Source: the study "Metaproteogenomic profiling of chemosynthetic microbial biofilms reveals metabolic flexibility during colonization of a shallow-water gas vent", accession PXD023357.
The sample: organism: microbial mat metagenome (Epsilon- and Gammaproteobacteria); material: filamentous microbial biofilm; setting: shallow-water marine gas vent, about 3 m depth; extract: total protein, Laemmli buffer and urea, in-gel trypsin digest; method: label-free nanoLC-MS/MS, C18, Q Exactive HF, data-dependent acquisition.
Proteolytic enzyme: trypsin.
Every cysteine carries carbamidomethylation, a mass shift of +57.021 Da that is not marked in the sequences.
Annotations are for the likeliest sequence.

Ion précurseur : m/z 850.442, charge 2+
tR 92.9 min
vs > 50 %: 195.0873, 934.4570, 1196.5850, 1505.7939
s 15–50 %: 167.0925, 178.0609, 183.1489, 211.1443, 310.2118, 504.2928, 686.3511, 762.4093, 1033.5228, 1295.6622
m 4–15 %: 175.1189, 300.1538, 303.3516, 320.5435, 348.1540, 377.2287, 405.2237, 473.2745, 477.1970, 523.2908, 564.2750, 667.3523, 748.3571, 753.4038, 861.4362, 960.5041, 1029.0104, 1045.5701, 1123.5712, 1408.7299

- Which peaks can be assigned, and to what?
  y1 +R: 175.1189
y6: 564.2750
y8 +VV: 762.4093
y10 +GD: 934.4570
y11 +V: 1033.5228
y12 +Y: 1196.5850
y13 +V: 1295.6622
y14 +L: 1408.7299
y15 +P: 1505.7939
y15^2: 753.4038
b2 +GH: 195.0873
b4 +PL: 405.2237
b5 +V: 504.2928
b6 +Y: 667.3523
a2: 167.0925
a4: 377.2287
int. PL-CO: 183.1489
int. PL: 211.1443
int. PLV: 310.2118
int. PLVY: 473.2745

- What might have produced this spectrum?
  GHPLVYVGDVVGTGSSR, 0.99
Probably mixed in: FEAEVYVLSKDEGGR (2+, m/z 849.92): b3 348.1540, b4 477.1970, y7 748.3571, y8 861.4362, y9 960.5041, y10 1123.5712